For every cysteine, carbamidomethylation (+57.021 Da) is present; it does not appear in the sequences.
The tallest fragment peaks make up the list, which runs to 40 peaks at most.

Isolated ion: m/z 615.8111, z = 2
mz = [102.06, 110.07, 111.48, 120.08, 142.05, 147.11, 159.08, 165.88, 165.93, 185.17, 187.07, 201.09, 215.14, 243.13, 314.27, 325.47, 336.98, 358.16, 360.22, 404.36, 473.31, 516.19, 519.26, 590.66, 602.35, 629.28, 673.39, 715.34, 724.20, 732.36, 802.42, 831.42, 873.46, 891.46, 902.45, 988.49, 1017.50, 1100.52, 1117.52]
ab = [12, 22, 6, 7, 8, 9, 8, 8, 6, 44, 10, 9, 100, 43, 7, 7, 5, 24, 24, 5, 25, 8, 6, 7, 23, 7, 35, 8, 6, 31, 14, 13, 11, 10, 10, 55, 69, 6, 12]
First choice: LEDAEAELNVK
How sure: probable, 90%
Elemental formula: C52H87N13O21; Measured neutral mass: 1229.608 Da; Residues whose order the peaks leave open: L1-E2, N9-V10
Fragment matches: 147.11: y1; 360.22: y3; 473.31: y4; 602.35: y5; 673.39: y6; 802.42: y7; 873.46: y8; 988.49: y9; 243.13: b2; 358.16: b3; 1100.52: y10-NH3; 215.14: a2; 159.08: internal DA-CO; 187.07: internal DA; 201.09: internal AE; 102.06: E immonium

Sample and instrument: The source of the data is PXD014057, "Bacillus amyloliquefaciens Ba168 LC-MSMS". The sample is from Bacillus amyloliquefaciens. Experimental condition: strain: Ba168 (CGMCC 6462); material: culture supernatant proteins; medium: inorganic nitrogen medium (glucose, ammonium sulfate); time: 72 h; extract: ammonium sulfate precipitate, tryptic digest. Protease for the digest: trypsin. Spectra were acquired on Q Exactive.